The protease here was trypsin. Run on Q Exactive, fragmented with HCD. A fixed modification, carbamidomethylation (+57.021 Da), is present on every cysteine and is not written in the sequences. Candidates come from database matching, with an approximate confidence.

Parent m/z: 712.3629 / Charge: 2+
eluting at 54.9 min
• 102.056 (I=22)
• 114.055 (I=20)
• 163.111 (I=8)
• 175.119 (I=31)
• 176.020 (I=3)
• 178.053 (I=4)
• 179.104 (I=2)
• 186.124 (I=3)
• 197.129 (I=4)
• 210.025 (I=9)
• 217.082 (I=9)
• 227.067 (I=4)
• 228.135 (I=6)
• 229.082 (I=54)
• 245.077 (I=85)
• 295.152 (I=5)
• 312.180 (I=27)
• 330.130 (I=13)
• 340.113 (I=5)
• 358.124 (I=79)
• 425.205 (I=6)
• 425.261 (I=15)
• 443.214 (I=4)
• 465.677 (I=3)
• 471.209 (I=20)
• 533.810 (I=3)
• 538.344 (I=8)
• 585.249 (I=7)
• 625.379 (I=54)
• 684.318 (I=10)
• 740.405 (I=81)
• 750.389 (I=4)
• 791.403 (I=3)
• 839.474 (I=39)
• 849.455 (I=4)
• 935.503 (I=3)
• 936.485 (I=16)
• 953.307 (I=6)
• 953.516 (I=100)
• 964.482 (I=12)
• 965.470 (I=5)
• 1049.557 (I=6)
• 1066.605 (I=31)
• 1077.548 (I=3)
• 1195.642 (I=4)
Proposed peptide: (+42.01)-ADELNVDSLIHR [secure, 99%]
Modifications: acetylation on the N-terminus; Theoretical neutral mass: 1422.7103 Da; Mass error: +0.7 ppm; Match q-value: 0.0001; Neutral mass: 1422.711 Da
Peaks accounted for: 102.056 -> immonium E, 114.055 -> b1, 175.119 -> y1, 217.082 -> internal DE-CO, 227.067 -> internal DE-H2O, 228.135 -> internal LN, 229.082 -> b2, 245.077 -> internal DE, 295.152 -> y2-NH3, 312.180 -> y2, 330.130 -> a3, 340.113 -> b3-H2O, 358.124 -> b3, 425.261 -> y3, 443.214 -> a4, 471.209 -> b4, 533.810 -> y9²⁺, 538.344 -> y4, 585.249 -> b5, 625.379 -> y5, 684.318 -> b6, 740.405 -> y6, 839.474 -> y7, 935.503 -> y8-H2O, 936.485 -> y8-NH3, 953.516 -> y8, 1066.605 -> y9, 1195.642 -> y10